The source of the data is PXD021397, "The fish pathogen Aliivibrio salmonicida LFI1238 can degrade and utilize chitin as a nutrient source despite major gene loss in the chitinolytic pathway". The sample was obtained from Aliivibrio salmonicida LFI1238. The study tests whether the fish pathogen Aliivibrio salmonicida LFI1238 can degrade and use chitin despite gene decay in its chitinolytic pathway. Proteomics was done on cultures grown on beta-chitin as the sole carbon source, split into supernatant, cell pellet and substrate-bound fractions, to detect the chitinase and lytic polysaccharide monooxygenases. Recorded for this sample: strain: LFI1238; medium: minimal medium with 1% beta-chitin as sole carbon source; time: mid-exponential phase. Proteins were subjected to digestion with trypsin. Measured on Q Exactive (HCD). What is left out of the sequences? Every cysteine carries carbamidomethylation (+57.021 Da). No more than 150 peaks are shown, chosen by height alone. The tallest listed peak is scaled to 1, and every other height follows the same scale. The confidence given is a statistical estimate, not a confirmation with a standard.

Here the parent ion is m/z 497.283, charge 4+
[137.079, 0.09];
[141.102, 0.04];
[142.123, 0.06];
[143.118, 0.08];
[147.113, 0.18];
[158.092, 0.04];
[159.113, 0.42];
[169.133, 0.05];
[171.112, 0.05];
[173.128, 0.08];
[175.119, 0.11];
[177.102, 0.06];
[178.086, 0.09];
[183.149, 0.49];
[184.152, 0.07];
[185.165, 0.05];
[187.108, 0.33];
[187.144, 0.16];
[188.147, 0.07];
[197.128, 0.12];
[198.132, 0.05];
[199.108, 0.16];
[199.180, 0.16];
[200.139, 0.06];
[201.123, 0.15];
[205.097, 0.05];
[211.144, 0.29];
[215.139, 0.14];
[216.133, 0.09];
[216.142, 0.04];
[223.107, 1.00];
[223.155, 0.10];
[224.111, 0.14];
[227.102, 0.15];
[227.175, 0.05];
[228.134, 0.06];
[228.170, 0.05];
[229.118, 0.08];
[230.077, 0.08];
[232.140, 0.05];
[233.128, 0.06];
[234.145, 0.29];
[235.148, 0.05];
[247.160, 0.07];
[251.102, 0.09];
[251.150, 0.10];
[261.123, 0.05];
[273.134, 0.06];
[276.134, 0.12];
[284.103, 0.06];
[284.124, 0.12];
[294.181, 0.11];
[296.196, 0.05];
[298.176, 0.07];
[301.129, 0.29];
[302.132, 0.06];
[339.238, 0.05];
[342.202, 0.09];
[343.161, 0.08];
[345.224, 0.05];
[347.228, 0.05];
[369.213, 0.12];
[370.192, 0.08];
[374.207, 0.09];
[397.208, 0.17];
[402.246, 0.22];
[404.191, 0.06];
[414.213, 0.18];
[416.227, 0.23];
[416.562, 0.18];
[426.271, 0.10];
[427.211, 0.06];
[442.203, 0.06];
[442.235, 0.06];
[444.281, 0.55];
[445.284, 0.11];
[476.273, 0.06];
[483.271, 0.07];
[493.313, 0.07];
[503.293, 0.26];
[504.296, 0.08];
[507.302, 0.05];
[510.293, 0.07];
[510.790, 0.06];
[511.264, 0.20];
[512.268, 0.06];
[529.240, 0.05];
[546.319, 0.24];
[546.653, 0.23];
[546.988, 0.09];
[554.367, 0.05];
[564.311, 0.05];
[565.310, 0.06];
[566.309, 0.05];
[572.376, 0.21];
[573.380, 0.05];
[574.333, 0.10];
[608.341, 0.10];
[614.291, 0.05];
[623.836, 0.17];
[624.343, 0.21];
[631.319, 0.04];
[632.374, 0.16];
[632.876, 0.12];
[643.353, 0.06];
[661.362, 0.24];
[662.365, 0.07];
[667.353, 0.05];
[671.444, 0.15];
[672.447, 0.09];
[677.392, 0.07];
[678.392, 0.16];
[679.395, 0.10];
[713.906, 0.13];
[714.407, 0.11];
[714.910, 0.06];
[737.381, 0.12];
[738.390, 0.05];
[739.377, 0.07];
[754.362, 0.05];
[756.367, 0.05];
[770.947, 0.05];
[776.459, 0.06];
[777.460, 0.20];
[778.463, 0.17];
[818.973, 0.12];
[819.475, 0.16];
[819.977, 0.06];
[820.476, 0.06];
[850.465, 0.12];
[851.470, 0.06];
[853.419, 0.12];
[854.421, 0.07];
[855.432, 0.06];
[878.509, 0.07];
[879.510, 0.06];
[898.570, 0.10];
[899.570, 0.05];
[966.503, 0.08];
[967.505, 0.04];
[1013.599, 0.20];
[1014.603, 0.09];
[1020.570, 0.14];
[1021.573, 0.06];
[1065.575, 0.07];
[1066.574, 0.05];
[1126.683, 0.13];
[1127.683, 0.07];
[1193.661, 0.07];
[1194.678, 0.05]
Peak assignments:
| m/z | ion |
|---|---|
| 147.113 | y1 |
| 234.145 | y2 |
| 347.228 | y3 |
| 444.281 | y4 |
| 572.376 | y5 |
| 671.444 | y6 |
| 898.570 | y8 |
| 1013.599 | y9 |
| 507.302 | y9^2+ |
| 1126.683 | y10 |
| 632.374 | y11^2+ |
| 713.906 | y12^2+ |
| 476.273 | y12^3+ |
| 818.973 | y14^2+ |
| 546.319 | y14^3+ |
| 187.108 | b2 |
| 216.133 | y2-H2O |
| 426.271 | y4-H2O |
| 554.367 | y5-H2O |
| 159.113 | a2 |
| 298.176 | PIS internal |
| 339.238 | KPI internal |
| 343.161 | IDN internal |
| 374.207 | YPI internal |
| 414.213 | IYH internal |
| 511.264 | PIYH internal |
| 529.240 | YHID internal |
| 739.377 | PIYHID internal |
| 235.148 | y2 M+1 |
| 445.284 | y4 M+1 |
| 512.268 | PIYH internal M+1 |
| 546.653 | y14^3+ M+1 |
| 546.988 | y14^3+ M+2 |
| 573.380 | y5 M+1 |
| 632.876 | y11^2+ M+1 |
| 672.447 | y6 M+1 |
| 714.407 | y12^2+ M+1 |
| 714.910 | y12^2+ M+2 |
| 819.475 | y14^2+ M+1 |
| 819.977 | y14^2+ M+2 |
| 820.476 | y14^2+ M+3 |
| 899.570 | y8 M+1 |
| 1014.603 | y9 M+1 |
| 1127.683 | y10 M+1 |
Proposed sequence: VSYPIYHIDNIVKPISK (secure, 99%)
Mods: none
Backbone bonds with an ion: 13 of 16
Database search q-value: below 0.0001
Source protein: Phosphoenolpyruvate carboxykinase (ATP) (pckA, B6EGP7)
Residues: 334-350
Species: Aliivibrio salmonicida